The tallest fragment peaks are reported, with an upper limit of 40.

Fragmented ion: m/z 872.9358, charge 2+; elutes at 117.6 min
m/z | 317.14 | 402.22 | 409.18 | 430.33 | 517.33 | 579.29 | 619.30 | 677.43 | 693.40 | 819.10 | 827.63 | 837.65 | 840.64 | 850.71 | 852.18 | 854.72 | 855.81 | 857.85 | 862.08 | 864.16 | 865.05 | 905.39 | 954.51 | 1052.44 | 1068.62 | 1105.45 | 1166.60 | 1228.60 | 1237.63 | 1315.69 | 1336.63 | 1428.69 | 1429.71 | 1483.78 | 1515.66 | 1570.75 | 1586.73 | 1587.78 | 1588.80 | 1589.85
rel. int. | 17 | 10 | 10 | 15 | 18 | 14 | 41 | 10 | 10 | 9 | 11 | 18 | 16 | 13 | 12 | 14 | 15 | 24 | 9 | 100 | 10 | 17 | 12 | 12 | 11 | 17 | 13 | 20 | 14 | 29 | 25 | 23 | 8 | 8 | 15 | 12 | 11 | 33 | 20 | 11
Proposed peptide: (tmt)-SLSC(cam)NNFNAVFSR
Probability: 99%
Could also be: none
Modified residues: a TMT 6/10/11-plex tag on the N-terminus and carbamidomethylation on C4
Calculated monoisotopic mass: 1743.8565 Da
Share of listed intensity explained: 60%
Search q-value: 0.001
Taxon: Homo sapiens
Measured neutral mass: 1743.857 Da
Peptide ends: one end was not made by the enzyme
Marked peaks:
864.16  parent-H2O++
1315.69  y11+
1336.63  b10+
1428.69  y12+
1228.60  y10+
517.33  b3+
905.39  b6+
317.14  b1+
840.64  y7+
430.33  b2+
1237.63  b9+
579.29  y5+
1166.60  b8+
954.51  y8+
1570.75  b12+
1052.44  b7+
1068.62  y9+
693.40  y6+
409.18  y3+
677.43  b4+
402.22  a2+
1429.71  y12+ isotope
1483.78  b11+

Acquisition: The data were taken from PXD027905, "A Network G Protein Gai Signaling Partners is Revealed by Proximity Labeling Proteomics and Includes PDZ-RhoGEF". The sample derives from Homo sapiens. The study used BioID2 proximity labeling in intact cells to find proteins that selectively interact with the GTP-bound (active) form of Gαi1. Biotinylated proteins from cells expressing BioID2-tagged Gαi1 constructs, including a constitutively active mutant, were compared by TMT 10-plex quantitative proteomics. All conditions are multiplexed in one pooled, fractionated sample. Protease used: trypsin. Acquired on Orbitrap Fusion with CID. The fragment scans are low resolution (about ±0.5 m/z).